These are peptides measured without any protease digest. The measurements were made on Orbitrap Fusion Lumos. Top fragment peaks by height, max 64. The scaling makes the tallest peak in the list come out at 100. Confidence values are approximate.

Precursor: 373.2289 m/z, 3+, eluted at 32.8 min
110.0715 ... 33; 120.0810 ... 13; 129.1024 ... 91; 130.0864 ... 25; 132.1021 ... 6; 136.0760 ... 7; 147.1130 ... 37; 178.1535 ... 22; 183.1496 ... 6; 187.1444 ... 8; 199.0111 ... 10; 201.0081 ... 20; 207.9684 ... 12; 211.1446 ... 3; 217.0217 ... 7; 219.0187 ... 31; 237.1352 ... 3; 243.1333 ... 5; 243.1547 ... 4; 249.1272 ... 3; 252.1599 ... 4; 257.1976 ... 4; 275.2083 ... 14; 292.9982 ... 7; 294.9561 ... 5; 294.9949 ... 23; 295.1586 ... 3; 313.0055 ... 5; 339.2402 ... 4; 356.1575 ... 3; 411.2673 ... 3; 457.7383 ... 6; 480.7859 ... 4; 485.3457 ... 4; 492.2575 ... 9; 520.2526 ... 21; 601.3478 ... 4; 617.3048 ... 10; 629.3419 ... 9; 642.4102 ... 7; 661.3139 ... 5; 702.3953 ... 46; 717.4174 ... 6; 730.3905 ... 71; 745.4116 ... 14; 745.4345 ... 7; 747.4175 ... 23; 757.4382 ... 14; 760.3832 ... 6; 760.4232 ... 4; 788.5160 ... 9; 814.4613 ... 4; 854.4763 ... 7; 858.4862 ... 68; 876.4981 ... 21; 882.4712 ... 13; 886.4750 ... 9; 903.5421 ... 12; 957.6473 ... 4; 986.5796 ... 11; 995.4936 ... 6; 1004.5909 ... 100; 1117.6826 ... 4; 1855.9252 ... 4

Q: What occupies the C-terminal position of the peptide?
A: Lysine, K.

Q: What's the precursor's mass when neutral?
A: Neutral mass: 1116.665 Da; formula: (m/z − 1.00728) × 3.

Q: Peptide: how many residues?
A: The peptide is 9 residues long.

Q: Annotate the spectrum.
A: 147.1130 y1, 275.2083 y2, 485.3457 y4, 788.5160 y6, 903.5421 y7, 1004.5909 y8, 730.3905 b6, 129.1024 y1-H2O, 130.0864 y1-NH3, 257.1976 y2-H2O, 986.5796 y8-H2O, 187.1444 a2, 702.3953 a6, 1117.6826 precursor, 339.2402 internal PLK, 520.2526 internal TDRF, 120.0810 imm. F

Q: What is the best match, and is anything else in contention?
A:
1. ITDRFPLKK [0.99]

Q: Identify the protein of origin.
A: Rho guanine nucleotide exchange factor 12 (ARHGEF12, Q9NZN5), residues 8 to 16.

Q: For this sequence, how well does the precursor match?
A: Against the calculated m/z of 373.2291, the error is -0.6 ppm.